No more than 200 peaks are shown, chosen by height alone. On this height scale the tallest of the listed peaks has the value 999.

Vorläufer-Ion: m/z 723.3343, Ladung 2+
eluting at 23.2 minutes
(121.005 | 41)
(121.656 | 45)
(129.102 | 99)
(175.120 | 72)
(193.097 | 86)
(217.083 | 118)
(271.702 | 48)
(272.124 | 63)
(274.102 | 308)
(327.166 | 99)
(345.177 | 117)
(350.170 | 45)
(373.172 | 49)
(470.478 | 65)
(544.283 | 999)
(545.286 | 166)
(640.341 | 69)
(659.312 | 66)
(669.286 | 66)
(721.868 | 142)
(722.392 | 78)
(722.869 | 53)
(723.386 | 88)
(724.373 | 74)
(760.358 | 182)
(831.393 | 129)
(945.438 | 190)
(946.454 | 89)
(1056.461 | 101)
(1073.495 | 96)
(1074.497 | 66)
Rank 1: TDGVQNATDPAGSGR
Estimated probability: 0.99
Mass error: -0.1 ppm
Explained intensity: 71%
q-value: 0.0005
Protein: Uncharacterized protein (PTSG_04120, F2U6N0)
Organism: Salpingoeca rosetta
Identified fragments: {"175.12": "y1", "217.08": "b2", "272.12": "internal DGV", "274.10": "b3", "345.18": "a4", "373.17": "b4", "544.28": "y6", "545.29": "y6 isotope", "659.31": "y7", "669.29": "b7-17", "760.36": "y8", "831.39": "y9", "945.44": "y10", "1056.46": "y11-17", "1073.50": "y11", "1074.50": "y11 isotope"}

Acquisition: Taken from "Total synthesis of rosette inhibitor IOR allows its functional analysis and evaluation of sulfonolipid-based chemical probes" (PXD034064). The study examines the function and protein binding partners of the bacterial sulfonolipid IOR-1A, an inhibitor of rosette formation in the choanoflagellate Salpingoeca rosetta. Synthetic photoaffinity IOR probes were applied to live cells or lysates of S. rosetta and of the bacteria Algoriphagus machipongonensis and Echinicola pacifica. After UV crosslinking, probe-bound proteins were enriched and identified by chemical proteomics. Digestion: trypsin.